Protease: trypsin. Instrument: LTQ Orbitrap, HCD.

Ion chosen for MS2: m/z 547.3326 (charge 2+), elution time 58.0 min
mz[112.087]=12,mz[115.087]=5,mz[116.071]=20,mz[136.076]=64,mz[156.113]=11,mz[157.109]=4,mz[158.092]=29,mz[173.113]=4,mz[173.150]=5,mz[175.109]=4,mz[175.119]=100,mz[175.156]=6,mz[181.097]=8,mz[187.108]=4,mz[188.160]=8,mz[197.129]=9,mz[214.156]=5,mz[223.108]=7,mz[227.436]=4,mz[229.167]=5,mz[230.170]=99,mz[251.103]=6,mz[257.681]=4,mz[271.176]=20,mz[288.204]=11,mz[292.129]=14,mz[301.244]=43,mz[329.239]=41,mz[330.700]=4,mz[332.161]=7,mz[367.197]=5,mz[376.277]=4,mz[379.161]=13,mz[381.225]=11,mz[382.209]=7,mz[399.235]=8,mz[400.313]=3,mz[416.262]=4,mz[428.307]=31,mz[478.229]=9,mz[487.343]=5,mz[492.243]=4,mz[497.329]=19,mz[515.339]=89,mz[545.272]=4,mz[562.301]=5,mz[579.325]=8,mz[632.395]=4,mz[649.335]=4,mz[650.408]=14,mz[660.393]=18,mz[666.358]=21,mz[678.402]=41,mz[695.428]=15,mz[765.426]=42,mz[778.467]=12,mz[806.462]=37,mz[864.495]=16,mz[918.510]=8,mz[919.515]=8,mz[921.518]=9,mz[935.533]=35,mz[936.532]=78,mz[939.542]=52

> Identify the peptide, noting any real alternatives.
[TMT6plex]-VVSYQIR (99%)

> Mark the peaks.
mz,ion
175.119,y1
288.204,y2
416.262,y3
579.325,y4
666.358,y5
765.426,y6
329.239,b1
428.307,b2
515.339,b3
678.402,b4
806.462,b5
157.109,y1-H2O
158.092,y1-NH3
271.176,y2-NH3
399.235,y3-NH3
562.301,y4-NH3
649.335,y5-NH3
497.329,b3-H2O
660.393,b4-H2O
301.244,a1
400.313,a2
487.343,a3
650.408,a4
778.467,a5
187.108,internal-VS
223.108,internal-SY-CO
251.103,internal-SY
292.129,internal-YQ
379.161,internal-SYQ
478.229,internal-VSYQ
492.243,internal-SYQI
112.087,immonium R-NH3
136.076,immonium Y
230.170,intact tag

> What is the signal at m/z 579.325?
m/z 579.325 is labelled y4, which refers to the last 4 residues (YQIR), charge 1+.

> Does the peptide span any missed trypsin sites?
Missed cleavages: none.

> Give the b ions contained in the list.
b1, b2, b3, b4 and b5.

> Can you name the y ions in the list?
y1, y2, y3, y4, y5 and y6.